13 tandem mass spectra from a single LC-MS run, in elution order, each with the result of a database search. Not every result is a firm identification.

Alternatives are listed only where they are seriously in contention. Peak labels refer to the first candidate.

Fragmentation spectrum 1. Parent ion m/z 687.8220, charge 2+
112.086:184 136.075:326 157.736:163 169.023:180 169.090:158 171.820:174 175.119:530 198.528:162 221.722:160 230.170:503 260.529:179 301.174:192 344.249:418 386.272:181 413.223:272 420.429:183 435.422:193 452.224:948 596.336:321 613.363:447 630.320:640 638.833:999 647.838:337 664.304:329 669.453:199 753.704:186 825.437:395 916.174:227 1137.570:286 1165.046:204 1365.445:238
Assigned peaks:
y1 +R: 175.119
y3 +YN: 452.224
y5 +PD: 664.304
b1 +[+229.1629]-R: 386.272
b4-H3PO4: 613.363
b6-H3PO4: 825.437
b6-H3PO4++: 413.223
prec-H3PO4++: 638.833
imm(R-NH3): 112.086
imm(Y): 136.075
cleaved tag: 230.170
Assignment: [+229.1629]-RSAS[+79.9663]PDYNR
Match probability: 0.90
Could also be: [+229.1629]-RS[+79.9663]ASPDYNR (0.05)
Too few site-determining ions to place the modification firmly.
Mods: a TMT 6/10/11-plex tag on the N-terminus and phosphorylation on S4
Taxon: Homo sapiens

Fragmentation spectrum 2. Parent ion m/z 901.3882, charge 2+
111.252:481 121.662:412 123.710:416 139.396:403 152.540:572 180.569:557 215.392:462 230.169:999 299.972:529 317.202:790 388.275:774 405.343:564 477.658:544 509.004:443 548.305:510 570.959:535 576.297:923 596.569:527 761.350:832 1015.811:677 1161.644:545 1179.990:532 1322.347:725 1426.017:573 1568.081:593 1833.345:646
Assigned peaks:
y9: 761.350
b1 +[+229.1629]-S: 317.202
b3 +VC[+57.0215]: 576.297
a2: 388.275
a3: 548.305
cleaved tag: 230.169
Assignment: [+229.1629]-SVC[+57.0215]PGGSS[+79.9663]PGSSSGGGR
Match probability: 0.45
Could also be: [+229.1629]-SVC[+57.0215]PGGS[+79.9663]SPGSSSGGGR (0.15)
Too few site-determining ions to place the modification firmly.

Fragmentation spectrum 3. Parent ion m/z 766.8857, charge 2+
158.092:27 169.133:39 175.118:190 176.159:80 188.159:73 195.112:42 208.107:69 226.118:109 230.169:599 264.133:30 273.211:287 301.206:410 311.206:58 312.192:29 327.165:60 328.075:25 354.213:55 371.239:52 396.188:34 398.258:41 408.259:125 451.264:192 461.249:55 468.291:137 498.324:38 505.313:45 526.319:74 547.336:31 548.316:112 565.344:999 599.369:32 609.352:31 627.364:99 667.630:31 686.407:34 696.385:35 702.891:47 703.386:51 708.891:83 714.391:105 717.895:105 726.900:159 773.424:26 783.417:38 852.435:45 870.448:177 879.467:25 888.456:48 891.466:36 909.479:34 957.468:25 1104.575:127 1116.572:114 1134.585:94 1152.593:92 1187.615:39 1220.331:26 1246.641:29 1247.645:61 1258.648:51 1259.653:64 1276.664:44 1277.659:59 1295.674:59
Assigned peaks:
y1 +R: 175.118
y3 +PV: 371.239
y4 +P: 468.291
y5 +P: 565.344
b1 +[+229.1629]-A: 301.206
b2 +P: 398.258
b3 +Q: 526.319
b4 +T: 627.364
b5 +S: 714.391
y1-NH3: 158.092
y3-NH3: 354.213
y4-NH3: 451.264
y5-NH3: 548.316
y9-H3PO4: 909.479
y11-H3PO4: 1134.585
b4-H2O: 609.352
b5-H2O: 696.385
b6-H2O: 783.417
b7-H3PO4: 870.448
a1: 273.211
a3: 498.324
a4: 599.369
prec-H3PO4++: 717.895
internal PP: 195.112
internal PQ: 226.118
internal PQT: 327.165
cleaved tag: 230.169
Assignment: [+229.1629]-APQTSSS[+79.9663]PPPVR
Match probability: 0.85
Could also be: [+229.1629]-APQTSS[+79.9663]SPPPVR (0.10)
Too few site-determining ions to place the modification firmly.
Mods: a TMT 6/10/11-plex tag on the N-terminus and phosphorylation on S7
Taxon: Homo sapiens

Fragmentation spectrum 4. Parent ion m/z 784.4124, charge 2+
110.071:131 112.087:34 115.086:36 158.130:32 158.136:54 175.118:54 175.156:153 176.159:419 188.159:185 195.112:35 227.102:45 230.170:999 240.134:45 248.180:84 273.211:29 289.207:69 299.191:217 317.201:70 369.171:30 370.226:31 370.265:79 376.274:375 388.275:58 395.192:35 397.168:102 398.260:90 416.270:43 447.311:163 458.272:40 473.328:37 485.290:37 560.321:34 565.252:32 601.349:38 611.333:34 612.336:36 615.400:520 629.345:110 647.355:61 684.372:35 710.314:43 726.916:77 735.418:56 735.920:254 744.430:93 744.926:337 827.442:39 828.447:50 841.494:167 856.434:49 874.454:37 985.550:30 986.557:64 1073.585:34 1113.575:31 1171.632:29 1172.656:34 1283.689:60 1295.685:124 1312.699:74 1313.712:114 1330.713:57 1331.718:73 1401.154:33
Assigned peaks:
y1 +K[+229.1629]: 376.274
y2 +A: 447.311
y4 +PA: 615.400
y6 +PE: 841.494
y8 +GS: 985.550
b1 +[+229.1629]-S[+79.9663]: 397.168
b2-H3PO4: 398.260
b3-H3PO4: 485.290
b3-H2O: 565.252
b5-H3PO4: 629.345
a1: 369.171
prec-H3PO4++: 735.418
internal PAA: 240.134
internal PEPA: 395.192
cleaved tag: 230.170
Assignment: [+229.1629]-S[+79.9663]VSGSPEPAAK[+229.1629]
Match probability: 0.40
Could also be: [+229.1629]-SVSGS[+79.9663]PEPAAK[+229.1629] (0.35); [+229.1629]-SVS[+79.9663]GSPEPAAK[+229.1629] (0.25)
Too few site-determining ions to place the modification firmly.
Taxon: Homo sapiens

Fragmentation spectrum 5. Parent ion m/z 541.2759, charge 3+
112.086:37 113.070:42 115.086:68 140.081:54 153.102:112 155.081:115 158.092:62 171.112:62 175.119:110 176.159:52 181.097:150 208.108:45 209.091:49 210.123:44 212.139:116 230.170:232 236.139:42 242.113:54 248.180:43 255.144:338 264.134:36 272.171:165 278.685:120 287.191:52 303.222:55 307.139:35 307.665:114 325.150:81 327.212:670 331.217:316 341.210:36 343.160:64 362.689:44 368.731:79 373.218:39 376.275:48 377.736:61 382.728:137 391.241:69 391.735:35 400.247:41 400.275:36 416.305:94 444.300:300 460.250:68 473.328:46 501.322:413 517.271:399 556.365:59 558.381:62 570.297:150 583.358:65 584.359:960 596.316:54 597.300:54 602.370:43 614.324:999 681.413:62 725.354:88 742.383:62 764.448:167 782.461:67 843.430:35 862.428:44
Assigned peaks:
y1 +R: 175.119
y2 +P: 272.171
y3 +T: 373.218
y4 +S: 460.250
y5 +G: 517.271
y6 +P: 614.324
y6++: 307.665
y7 +Q: 742.383
y8 +T: 843.430
b1 +[+229.1629]-T: 331.217
b2 +L: 444.300
b3 +G: 501.322
y1-NH3: 158.092
y2-NH3: 255.144
y6-H2O: 596.316
y6-NH3: 597.300
y7-NH3: 725.354
y7-H2O++: 362.689
b4-H3PO4: 584.359
b5-H3PO4: 681.413
b6-H3PO4: 782.461
b6-H2O: 862.428
a1: 303.222
a2: 416.305
a3: 473.328
internal PG: 155.081
internal LG: 171.112
internal PGS: 242.113
internal PGST: 343.160
imm(R-NH3): 112.086
cleaved tag: 230.170
Assignment: [+229.1629]-TLGT[+79.9663]PTQPGSTPR
Match probability: 0.95
Mods: a TMT 6/10/11-plex tag on the N-terminus and phosphorylation on T4
Taxon: Homo sapiens

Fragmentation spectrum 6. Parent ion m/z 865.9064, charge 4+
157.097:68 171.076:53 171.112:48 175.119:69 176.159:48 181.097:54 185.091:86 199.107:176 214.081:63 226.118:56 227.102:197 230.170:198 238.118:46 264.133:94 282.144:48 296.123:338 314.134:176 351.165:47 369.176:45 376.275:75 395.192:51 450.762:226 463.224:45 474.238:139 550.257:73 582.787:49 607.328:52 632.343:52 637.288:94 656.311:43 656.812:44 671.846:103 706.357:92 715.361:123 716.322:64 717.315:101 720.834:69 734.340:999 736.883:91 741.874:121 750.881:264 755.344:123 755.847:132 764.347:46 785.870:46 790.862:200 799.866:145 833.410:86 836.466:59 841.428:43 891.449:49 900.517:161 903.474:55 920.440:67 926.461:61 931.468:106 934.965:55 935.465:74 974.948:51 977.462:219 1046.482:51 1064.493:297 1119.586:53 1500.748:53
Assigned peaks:
y1 +R: 175.119
y5: 463.224
y6 +S: 550.257
y7 +S: 637.288
y8 +P: 734.340
y9 +V: 833.410
y10 +S: 920.440
y11 +G: 977.462
y12 +S: 1064.493
b2 +[+229.1629]-ED: 474.238
b7++: 656.311
b8++ +E: 720.834
b9++ +S: 764.347
b10++ +A: 799.866
y8-NH3: 717.315
y12-H2O: 1046.482
b4-H3PO4: 900.517
b4-H3PO4++: 450.762
b6-H2O++: 582.787
b7-H3PO4++: 607.328
b8-H3PO4++: 671.846
b9-H3PO4++: 715.361
b9-H2O++: 755.344
b10-H3PO4: 1500.748
b10-H3PO4++: 750.881
b10-H2O++: 790.862
internal PS-CO: 157.097
internal PT-CO: 171.112
internal PT-H2O: 181.097
internal PS: 185.091
internal PT: 199.107
internal PE: 227.102
internal PSE-H2O: 296.123
internal PSE: 314.134
cleaved tag: 230.170
b7++ isotope: 656.812
b9-H2O++ isotope: 755.847
Assignment: [+229.1629]-EDK[+229.1629]S[+79.9663]PSEESAPTTSPESVSGSVPSSGSSGR
Match probability: 0.98
Mods: a TMT 6/10/11-plex tag on the N-terminus, a TMT 6/10/11-plex tag on K3 and phosphorylation on S4
Taxon: Homo sapiens

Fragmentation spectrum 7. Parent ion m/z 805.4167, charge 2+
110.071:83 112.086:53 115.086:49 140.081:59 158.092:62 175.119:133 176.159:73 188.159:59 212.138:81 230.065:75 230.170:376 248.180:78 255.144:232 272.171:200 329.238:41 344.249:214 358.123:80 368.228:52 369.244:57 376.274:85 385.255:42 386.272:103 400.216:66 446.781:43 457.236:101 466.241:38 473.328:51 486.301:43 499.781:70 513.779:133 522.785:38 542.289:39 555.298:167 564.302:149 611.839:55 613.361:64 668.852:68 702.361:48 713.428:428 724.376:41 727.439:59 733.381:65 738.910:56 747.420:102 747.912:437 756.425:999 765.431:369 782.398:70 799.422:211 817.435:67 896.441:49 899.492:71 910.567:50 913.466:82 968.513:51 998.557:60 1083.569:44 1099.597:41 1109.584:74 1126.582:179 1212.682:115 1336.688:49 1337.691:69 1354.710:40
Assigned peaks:
y1 +R: 175.119
y2 +P: 272.171
y3 +L: 385.255
y4 +T: 486.301
y6 +NL: 713.428
y8 +AD: 899.492
b1 +[+229.1629]-R: 386.272
y1-NH3: 158.092
y2-NH3: 255.144
y3-NH3: 368.228
y9-H3PO4: 968.513
y11-H3PO4: 1126.582
b4-H3PO4: 613.361
b6-H3PO4: 799.422
b6-H3PO4++: 400.216
b7-H3PO4: 913.466
b7-H3PO4++: 457.236
b8-H3PO4++: 513.779
b9-H3PO4++: 564.302
prec-H3PO4++: 756.425
imm(R-NH3): 112.086
cleaved tag: 230.170
Assignment: [+229.1629]-RSAS[+79.9663]ADNLTLPR
Match probability: 0.95
Mods: a TMT 6/10/11-plex tag on the N-terminus and phosphorylation on S4
Taxon: Homo sapiens

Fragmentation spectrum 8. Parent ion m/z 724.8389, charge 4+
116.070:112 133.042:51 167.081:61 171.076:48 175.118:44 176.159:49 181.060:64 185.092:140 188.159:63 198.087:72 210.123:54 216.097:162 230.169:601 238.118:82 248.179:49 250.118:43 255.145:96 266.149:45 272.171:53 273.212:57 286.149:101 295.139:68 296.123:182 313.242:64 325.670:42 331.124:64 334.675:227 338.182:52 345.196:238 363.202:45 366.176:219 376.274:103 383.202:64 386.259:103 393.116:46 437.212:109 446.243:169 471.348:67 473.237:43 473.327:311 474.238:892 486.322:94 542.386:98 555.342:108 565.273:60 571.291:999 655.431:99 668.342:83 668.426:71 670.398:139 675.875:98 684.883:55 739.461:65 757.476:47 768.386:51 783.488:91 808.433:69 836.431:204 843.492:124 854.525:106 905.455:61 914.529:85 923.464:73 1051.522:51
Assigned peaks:
y1 +P: 116.070
y4 +K[+229.1629]QS[+79.9663]: 768.386
b1 +[+229.1629]-D: 345.196
b2 +E: 474.238
b3 +P: 571.291
b4 +P: 668.342
b6 +PA: 836.431
b7 +S: 923.464
b8 +Q: 1051.522
y2-H3PO4: 185.092
y3-H2O: 393.116
y5-H3PO4: 783.488
y6-H3PO4: 854.525
b7-H2O: 905.455
a2: 446.243
a6: 808.433
internal SQ-H2O: 198.087
internal SQ: 216.097
internal PPA: 266.149
internal SQD: 331.124
internal PPPA: 363.202
internal LK[+229.1629]: 471.348
internal K[+229.1629]Q: 486.322
internal ALK[+229.1629]: 542.386
imm(C(cam)): 133.042
cleaved tag: 230.169
Assignment: [+229.1629]-DEPPPASQSTSQDC[+57.0215]SQALK[+229.1629]QS[+79.9663]P
Match probability: 0.99
Mods: a TMT 6/10/11-plex tag on the N-terminus, carbamidomethylation on C14, a TMT 6/10/11-plex tag on K19 and phosphorylation on S21
Taxon: Homo sapiens

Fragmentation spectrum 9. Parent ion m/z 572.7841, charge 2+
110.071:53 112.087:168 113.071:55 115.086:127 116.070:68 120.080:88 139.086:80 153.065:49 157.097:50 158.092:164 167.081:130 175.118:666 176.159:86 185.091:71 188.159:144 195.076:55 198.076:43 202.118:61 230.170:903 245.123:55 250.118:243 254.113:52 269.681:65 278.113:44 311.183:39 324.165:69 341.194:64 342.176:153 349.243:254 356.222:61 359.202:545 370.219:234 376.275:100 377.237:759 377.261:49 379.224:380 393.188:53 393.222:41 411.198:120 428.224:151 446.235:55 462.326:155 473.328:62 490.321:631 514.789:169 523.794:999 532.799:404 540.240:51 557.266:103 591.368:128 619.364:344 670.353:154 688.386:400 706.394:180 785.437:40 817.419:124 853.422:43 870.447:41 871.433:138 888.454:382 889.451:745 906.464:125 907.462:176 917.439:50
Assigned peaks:
y1 +R: 175.118
y3 +PS: 359.202
b1 +[+229.1629]-F: 377.237
b2 +L: 490.321
b3 +E: 619.364
y1-NH3: 158.092
y2-NH3: 245.123
y3-H2O: 341.194
y3-NH3: 342.176
y4-H3PO4: 428.224
y5-H3PO4: 557.266
y6-H3PO4: 670.353
b4-H3PO4: 688.386
b5-H3PO4: 785.437
a1: 349.243
a2: 462.326
a3: 591.368
prec-H3PO4++: 523.794
internal PS-CO: 157.097
internal PS-H2O: 167.081
internal PS: 185.091
imm(R-NH3): 112.087
imm(F): 120.080
cleaved tag: 230.170
Assignment: [+229.1629]-FLES[+79.9663]PSR
Match probability: 0.99
Mods: a TMT 6/10/11-plex tag on the N-terminus and phosphorylation on S4
Taxon: Homo sapiens

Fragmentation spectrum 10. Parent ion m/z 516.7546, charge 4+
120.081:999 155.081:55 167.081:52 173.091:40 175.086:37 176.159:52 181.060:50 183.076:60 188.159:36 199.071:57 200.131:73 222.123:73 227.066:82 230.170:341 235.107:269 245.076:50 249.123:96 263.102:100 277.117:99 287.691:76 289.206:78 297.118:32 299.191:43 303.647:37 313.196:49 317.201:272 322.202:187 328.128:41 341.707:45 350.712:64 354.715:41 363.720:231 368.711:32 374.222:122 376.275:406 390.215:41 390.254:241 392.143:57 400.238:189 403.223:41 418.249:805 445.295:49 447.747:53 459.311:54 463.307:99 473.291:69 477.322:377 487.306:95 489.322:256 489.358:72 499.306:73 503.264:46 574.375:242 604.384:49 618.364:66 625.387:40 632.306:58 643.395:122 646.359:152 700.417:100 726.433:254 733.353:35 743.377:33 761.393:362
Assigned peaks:
y1 +K[+229.1629]: 376.275
y2 +T: 477.322
y3 +P: 574.375
y3++: 287.691
b1 +[+229.1629]-S: 317.201
b2 +T: 418.249
b4 +VE: 646.359
y2-H2O: 459.311
y4-H3PO4: 643.395
y4-H3PO4++: 322.202
b2-H2O: 400.238
b3-H2O: 499.306
b5-H2O: 743.377
a1: 289.206
a2: 390.254
a3: 489.322
a4: 618.364
internal ED-H2O: 227.066
internal DF-CO: 235.107
internal ED: 245.076
internal FE-CO: 249.123
internal DF: 263.102
internal FE: 277.117
internal EDF: 392.143
imm(F): 120.081
cleaved tag: 230.170
Assignment: [+229.1629]-STVEDFEANTS[+79.9663]PTK[+229.1629]
Match probability: 0.99
Mods: a TMT 6/10/11-plex tag on the N-terminus, phosphorylation on S11 and a TMT 6/10/11-plex tag on K14
Taxon: Homo sapiens

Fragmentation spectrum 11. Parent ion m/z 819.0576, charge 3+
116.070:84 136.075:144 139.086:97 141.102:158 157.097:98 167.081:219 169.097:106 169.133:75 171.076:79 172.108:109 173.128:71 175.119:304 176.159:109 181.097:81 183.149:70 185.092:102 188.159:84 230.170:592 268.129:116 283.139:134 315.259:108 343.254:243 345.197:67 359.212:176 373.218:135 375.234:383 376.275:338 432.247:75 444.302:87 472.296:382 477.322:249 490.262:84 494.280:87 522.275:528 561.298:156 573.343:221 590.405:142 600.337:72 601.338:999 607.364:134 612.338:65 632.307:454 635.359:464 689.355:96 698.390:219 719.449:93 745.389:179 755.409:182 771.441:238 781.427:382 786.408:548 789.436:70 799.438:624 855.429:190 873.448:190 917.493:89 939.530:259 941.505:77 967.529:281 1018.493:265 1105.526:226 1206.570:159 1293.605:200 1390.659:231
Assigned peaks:
y1 +R: 175.119
y3 +SL: 375.234
y4 +D: 490.262
y5 +A: 561.298
y6 +Q: 689.355
y7 +P: 786.408
b1 +[+229.1629]-L: 343.254
b2 +E: 472.296
b3 +E: 601.338
b4 +P: 698.390
b5 +T: 799.438
b7 +PA: 967.529
y8-H3PO4: 855.429
y9-H3PO4: 1018.493
y10-H3PO4: 1105.526
y11-H3PO4: 1206.570
y12-H3PO4: 1293.605
y13-H3PO4: 1390.659
b5-H2O: 781.427
a1: 315.259
a2: 444.302
a3: 573.343
a5: 771.441
a7: 939.530
internal PA-CO: 141.102
internal PS-CO: 157.097
internal PS-H2O: 167.081
internal PA: 169.097
internal PS: 185.092
imm(Y): 136.075
cleaved tag: 230.170
Assignment: [+229.1629]-LEEPTPAPSTSYS[+79.9663]PQADSLR
Match probability: 0.95
Could also be: [+229.1629]-LEEPTPAPSTS[+79.9663]YSPQADSLR (0.05)
Too few site-determining ions to place the modification firmly.
Mods: a TMT 6/10/11-plex tag on the N-terminus and phosphorylation on S13
Taxon: Homo sapiens

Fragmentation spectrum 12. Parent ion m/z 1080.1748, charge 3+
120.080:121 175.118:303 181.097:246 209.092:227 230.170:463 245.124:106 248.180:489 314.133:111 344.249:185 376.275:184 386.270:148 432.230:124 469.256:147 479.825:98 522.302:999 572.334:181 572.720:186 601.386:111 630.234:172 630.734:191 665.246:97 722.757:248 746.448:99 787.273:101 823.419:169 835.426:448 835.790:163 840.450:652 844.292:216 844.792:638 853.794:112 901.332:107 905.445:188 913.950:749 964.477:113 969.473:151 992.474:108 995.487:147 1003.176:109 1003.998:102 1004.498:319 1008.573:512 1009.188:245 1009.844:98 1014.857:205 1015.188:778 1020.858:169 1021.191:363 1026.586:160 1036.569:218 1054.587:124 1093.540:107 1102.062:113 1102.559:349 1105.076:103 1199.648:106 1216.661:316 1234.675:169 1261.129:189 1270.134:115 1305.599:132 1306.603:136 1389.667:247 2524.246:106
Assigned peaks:
y1 +R: 175.118
y4 +FLS: 522.302
y7 +PTD: 835.426
y8 +E: 964.477
y12: 1389.667
y16++: 913.950
b1 +[+229.1629]-R: 386.270
b3 +GE: 572.334
y2-NH3: 245.124
y16-NH3++: 905.445
y18-H3PO4++: 1003.998
y20-H3PO4++: 1102.062
b7-H3PO4: 840.450
b8-H3PO4++: 469.256
b9-H3PO4: 1036.569
internal PTD: 314.133
imm(F): 120.080
cleaved tag: 230.170
Assignment: [+229.1629]-RGEAAGS[+79.9663]PVPT[+79.9663]PPRSPAQEEPTDFLSR
Match probability: 0.65
Could also be: [+229.1629]-RGEAAGS[+79.9663]PVPTPPRS[+79.9663]PAQEEPTDFLSR (0.25)
Too few site-determining ions to place the modification firmly.
Taxon: Homo sapiens

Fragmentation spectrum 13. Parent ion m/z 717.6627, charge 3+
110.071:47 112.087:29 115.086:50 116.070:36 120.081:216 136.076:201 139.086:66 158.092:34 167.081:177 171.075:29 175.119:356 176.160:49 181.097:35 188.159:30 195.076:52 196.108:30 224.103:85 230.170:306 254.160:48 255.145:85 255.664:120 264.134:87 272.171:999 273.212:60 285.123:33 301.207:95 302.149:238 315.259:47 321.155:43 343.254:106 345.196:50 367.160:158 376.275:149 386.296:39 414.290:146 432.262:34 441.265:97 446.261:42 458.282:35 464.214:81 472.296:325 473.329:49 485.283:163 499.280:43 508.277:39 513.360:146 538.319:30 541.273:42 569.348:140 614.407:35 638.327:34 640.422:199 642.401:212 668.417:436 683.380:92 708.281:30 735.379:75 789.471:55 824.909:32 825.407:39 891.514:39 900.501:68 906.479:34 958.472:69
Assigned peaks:
y1 +R: 175.119
y2 +P: 272.171
y5 +PGD: 541.273
y6 +P: 638.327
y7 +P: 735.379
b1 +[+229.1629]-L: 343.254
b2 +E: 472.296
b3 +P: 569.348
b4 +V: 668.417
y1-NH3: 158.092
y2-H2O: 254.160
y2-NH3: 255.145
y10-H3PO4: 958.472
b6-H3PO4: 900.501
a1: 315.259
a4: 640.422
internal PPGD: 367.160
internal PPPGD: 464.214
imm(R-NH3): 112.087
imm(Y): 136.076
cleaved tag: 230.170
Assignment: [+229.1629]-LEPVYS[+79.9663]PPGS[+79.9663]PPPGDPR
Match probability: 0.99
Mods: a TMT 6/10/11-plex tag on the N-terminus, phosphorylation on S6 and phosphorylation on S10
Taxon: Homo sapiens

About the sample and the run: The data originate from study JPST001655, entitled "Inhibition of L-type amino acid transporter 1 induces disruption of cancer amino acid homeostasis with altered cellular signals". This one is from Homo sapiens. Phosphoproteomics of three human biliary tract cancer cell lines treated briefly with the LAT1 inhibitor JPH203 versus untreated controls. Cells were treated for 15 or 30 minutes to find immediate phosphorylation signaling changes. The sample: material: biliary tract cancer cells; strain: KKU-055; time: 30 min; extract: Fe(III)-IMAC phosphopeptide enrichment. Proteins were subjected to digestion with trypsin. Data were collected on Q Exactive.